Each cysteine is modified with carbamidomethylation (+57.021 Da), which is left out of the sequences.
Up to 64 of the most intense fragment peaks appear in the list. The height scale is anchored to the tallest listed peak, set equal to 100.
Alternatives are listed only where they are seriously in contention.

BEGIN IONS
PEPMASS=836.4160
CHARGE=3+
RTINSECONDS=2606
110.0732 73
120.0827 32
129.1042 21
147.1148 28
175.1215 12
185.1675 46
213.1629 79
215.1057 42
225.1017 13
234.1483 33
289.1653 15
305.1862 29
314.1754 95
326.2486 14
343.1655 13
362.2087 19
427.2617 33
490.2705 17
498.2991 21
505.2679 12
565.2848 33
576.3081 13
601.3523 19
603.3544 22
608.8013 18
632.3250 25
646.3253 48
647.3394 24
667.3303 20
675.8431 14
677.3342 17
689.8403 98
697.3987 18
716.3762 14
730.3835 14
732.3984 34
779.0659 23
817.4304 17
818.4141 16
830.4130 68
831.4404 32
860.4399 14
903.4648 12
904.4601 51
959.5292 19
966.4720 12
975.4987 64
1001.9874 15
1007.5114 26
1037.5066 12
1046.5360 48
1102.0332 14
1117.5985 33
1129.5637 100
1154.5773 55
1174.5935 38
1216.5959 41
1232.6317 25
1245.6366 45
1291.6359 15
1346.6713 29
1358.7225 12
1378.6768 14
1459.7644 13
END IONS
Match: GDSYRPAIFFHSPEQQAAAEASK (confident, 99%)
Calculated monoisotopic mass: 2506.1877 Da
Backbone bonds with an ion: 14 of 22
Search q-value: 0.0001
Protein match: Peptide methionine sulfoxide reductase MsrA (msrA, A0A1D2LAT7)
Residues: 95-117
Taxon: Brochothrix thermosphacta
Measured neutral mass: 2506.226 Da
Interpreted peaks: 110.0732 -> immonium H, 120.0827 -> immonium F, 129.1042 -> y1-H2O, 147.1148 -> y1, 225.1017 -> int HS, 234.1483 -> y2, 305.1862 -> y3, 343.1655 -> int AAAE, 505.2679 -> y5, 565.2848 -> y11^2, 576.3081 -> y6, 608.8013 -> y12^2, 646.3253 -> b11^2, 647.3394 -> y7, 677.3342 -> y13^2, 689.8403 -> b12^2, 779.0659 -> y21^3, 830.4130 -> precursor-H2O^3, 860.4399 -> b8, 903.4648 -> y9, 966.4720 -> b17^2, 1001.9874 -> b18^2, 1007.5114 -> b9, 1037.5066 -> b19^2, 1102.0332 -> b20^2, 1129.5637 -> y11, 1154.5773 -> b10, 1216.5959 -> y12, 1291.6359 -> b11, 1378.6768 -> b12
Probably co-isolated: DVVIAQAASTDAQINR/2 at m/z 836.45, with 175.1215 -> y1, 215.1057 -> b2, 289.1653 -> y2, 314.1754 -> b3, 427.2617 -> b4, 498.2991 -> b5, 601.3523 -> y5, 697.3987 -> b7, 716.3762 -> y6, 817.4304 -> y7, 904.4601 -> y8, 975.4987 -> y9, 1046.5360 -> y10, 1174.5935 -> y11, 1245.6366 -> y12, 1358.7225 -> y13

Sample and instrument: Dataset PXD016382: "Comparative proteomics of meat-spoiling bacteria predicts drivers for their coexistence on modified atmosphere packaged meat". Conditions of this sample: material: bacterial cells; medium: meat simulation medium; time: exponential growth phase. Peptides were produced with trypsin as the protease. Fragmentation was carried out by HCD, with Q Exactive HF-X as the instrument.